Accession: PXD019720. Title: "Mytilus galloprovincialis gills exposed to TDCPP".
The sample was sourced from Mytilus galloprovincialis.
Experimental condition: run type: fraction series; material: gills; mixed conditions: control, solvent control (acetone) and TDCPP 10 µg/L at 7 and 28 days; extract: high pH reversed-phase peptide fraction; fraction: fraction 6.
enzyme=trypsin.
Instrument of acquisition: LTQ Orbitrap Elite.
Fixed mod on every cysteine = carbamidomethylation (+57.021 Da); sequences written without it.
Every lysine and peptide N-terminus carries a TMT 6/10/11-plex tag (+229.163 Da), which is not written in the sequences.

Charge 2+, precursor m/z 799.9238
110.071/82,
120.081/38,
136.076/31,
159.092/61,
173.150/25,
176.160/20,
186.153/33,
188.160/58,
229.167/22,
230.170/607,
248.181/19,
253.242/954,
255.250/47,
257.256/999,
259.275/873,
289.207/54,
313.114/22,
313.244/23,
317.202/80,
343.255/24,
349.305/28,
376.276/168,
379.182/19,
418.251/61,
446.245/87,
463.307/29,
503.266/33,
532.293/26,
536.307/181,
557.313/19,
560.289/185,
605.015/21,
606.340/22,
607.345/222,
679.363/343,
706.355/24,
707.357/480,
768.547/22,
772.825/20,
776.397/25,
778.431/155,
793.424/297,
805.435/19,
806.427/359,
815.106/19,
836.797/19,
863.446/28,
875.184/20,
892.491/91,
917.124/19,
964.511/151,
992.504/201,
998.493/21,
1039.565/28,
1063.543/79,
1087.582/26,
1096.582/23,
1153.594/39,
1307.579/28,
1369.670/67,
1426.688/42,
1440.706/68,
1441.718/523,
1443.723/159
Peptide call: SEGGFVWACK (secure, 99%)
Mods: only the fixed ones; Mass error: +0.1 ppm; Share of listed intensity explained: 48%; Bond coverage: 9 of 9; Taxon: Mytilus galloprovincialis; Precursor neutral mass: 1597.833 Da; Order not fixed by the main ion series: none
Assignments: 376.276 -> y1+ +K, 536.307 -> y2+ +C, 607.345 -> y3+ +A, 793.424 -> y4+ +W, 892.491 -> y5+ +V, 1039.565 -> y6+ +F, 1096.582 -> y7+ +G, 1153.594 -> y8+ +G, 317.202 -> b1+ +S, 446.245 -> b2+ +E, 503.266 -> b3+ +G, 560.289 -> b4+ +G, 707.357 -> b5+ +F, 806.427 -> b6+ +V, 992.504 -> b7+ +W, 1063.543 -> b8+ +A, 776.397 -> y4-NH3+, 289.207 -> a1+, 418.251 -> a2+, 532.293 -> a4+, 679.363 -> a5+, 778.431 -> a6+, 964.511 -> a7+, 120.081 -> Imm-F, 159.092 -> Imm-W, 230.170 -> cleaved tag